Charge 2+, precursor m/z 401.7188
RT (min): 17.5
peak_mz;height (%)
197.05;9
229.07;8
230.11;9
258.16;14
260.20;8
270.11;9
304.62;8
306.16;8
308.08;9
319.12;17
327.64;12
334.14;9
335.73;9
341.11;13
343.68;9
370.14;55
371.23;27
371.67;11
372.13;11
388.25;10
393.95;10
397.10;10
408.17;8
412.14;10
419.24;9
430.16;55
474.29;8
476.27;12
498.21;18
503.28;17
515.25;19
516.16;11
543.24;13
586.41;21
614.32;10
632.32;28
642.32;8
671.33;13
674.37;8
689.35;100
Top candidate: IGEDQIK (secure, 99%)
Bonds covered: 5 of 6
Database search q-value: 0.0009
Measured neutral mass: 801.423 Da
Order taken from the database: I6-K7
Identified fragments:
ion	m/z
y6	689.35
int(GEDQ)	430.16
y5	632.32
y3-NH3	371.23
a5	515.25
y4	503.28
b5	543.24
y6-H2O	671.33
y3	388.25
y5-H2O	614.32
y2	260.20

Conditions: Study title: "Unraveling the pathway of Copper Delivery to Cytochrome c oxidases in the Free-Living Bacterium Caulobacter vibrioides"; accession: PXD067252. Taxon: Caulobacter vibrioides NA1000. Experimental condition: strain: NA1000; material: whole cells. The peptides come from proteins digested with trypsin. Instrument of acquisition: timsTOF Pro.